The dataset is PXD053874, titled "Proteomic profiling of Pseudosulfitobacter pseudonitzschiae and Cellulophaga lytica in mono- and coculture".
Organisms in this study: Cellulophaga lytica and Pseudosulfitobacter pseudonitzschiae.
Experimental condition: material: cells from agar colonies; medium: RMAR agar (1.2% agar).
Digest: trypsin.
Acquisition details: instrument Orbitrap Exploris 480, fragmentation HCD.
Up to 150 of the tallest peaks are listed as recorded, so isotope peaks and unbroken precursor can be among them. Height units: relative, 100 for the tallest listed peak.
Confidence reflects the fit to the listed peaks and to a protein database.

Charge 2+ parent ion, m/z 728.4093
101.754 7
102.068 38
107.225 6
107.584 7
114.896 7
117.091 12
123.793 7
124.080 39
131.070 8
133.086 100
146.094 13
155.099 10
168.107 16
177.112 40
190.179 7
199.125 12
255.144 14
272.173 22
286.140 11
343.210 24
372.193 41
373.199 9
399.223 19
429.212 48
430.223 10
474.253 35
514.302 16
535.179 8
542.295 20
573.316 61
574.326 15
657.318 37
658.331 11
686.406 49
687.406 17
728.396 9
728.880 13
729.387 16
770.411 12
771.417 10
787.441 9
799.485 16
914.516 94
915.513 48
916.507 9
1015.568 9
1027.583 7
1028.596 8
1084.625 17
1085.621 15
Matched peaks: 272.173 [y2 +PR] | 343.210 [y3 +A] | 474.253 [y4 +M] | 573.316 [y5 +V] | 686.406 [y6 +I] | 799.485 [y7 +L] | 914.516 [y8 +D] | 1027.583 [y9 +I] | 514.302 [y9(2+)] | 1084.625 [y10 +G] | 372.193 [b3 +(pyro)-QFL] | 429.212 [b4 +G] | 542.295 [b5 +I] | 657.318 [b6 +D] | 770.411 [b7 +L] | 255.144 [y2-17] | 286.140 [int GID] | 399.223 [int LGID] | 373.199 [b3 isotope] | 687.406 [y6 isotope] | 771.417 [b7 isotope] | 915.513 [y8 isotope] | 1028.596 [y9 isotope] | 1085.621 [y10 isotope]
First choice: (pyro)-QFLGIDLIVMAPR (99%)
Elemental formula: C68H110N16O17S | Calculated monoisotopic mass: 1454.7956 Da | Matched intensity: 60% | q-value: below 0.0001 | Source protein: UspA domain-containing protein (Celly_1213, F0RG75) | Order taken from the database: Q1-L3, P12-R13